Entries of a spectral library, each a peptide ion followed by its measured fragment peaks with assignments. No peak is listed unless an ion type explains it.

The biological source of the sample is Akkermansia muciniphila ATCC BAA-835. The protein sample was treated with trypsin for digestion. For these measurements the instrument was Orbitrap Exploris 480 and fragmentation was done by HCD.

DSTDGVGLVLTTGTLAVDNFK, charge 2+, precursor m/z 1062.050
[
(120.081 190) imm F
(129.102 374) y1-H2O
(408.224 174) y3
(476.160 240) b5
(523.251 329) y4
(547.237 153) a6
(557.221 162) b6-H2O
(575.229 201) b6
(614.241 146) b7-H2O
(622.317 256) y5
(632.249 184) b7
(693.358 392) y6
(717.338 114) a8
(727.317 222) b8-H2O
(745.336 352) b8
(806.440 135) y7
(844.405 214) b9
(907.492 135) y8
(964.508 448) y9
(1053.540 131) p-NH3^2+
(1065.554 445) y10
(1148.603 122) y11-H2O
(1166.604 738) y11
(1279.689 999) y12
(1378.757 530) y13
(1548.859 437) y15
(1549.857 495) y15 M+1
]
Confidence in the match: 99%

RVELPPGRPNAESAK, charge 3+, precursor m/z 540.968
[
(102.055 94) imm E
(129.102 905) y1-H2O
(130.086 411) y1-NH3
(147.113 640) y1
(218.150 134) y2
(305.182 241) y3
(385.220 151) b3
(453.271 122) b8^2+
(498.304 348) b4
(535.293 471) p-NH3^3+
(562.297 120) y11^2+
(658.856 624) b12^2+
(693.365 163) b13-H2O^2+
(702.374 615) b13^2+
(716.358 162) y7
(723.895 999) y14-H2O^2+
(737.891 694) b14^2+
]
Confidence in the match: 99%

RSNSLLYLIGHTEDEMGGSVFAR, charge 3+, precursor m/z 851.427
[
(110.071 347) imm H
(120.081 90) imm F
(136.075 139) imm Y
(175.119 86) y1
(417.728 81) b7^2+
(627.851 157) b11^2+
(671.383 208) b6
(678.376 163) b12^2+
(693.367 215) y7
(709.309 99) y13-H2O^2+
(718.316 218) y13^2+
(746.829 186) y14^2+
(800.412 165) b14^2+
(824.412 165) y8
(834.449 271) b7
(845.428 569) p-H2O^3+
(845.755 999) p-NH3^3+
(864.933 130) b15^2+
(947.531 309) b8
(953.447 176) y9
(1032.619 96) a9
(1060.616 299) b9
(1068.479 187) y10
(1117.634 415) b10
(1197.520 282) y11
(1298.568 355) y12
(1492.649 149) y14
]
Confidence in the match: 99%